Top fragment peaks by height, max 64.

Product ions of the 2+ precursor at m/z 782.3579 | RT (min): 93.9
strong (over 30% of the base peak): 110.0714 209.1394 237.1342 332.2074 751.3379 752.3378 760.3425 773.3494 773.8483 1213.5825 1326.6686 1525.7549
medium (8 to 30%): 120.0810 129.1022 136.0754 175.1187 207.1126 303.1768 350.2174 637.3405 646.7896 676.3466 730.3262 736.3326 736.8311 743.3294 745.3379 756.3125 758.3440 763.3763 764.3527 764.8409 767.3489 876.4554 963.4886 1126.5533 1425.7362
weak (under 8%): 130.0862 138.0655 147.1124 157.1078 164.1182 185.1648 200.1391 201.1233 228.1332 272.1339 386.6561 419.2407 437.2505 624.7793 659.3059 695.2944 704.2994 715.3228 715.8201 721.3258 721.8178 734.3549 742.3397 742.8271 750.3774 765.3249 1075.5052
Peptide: unassigned
Measured neutral mass: 1562.701 Da

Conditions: The study's record names Homo sapiens and Mus musculus. Protein cleavage by trypsin. Tandem mass spectra were obtained on Q Exactive.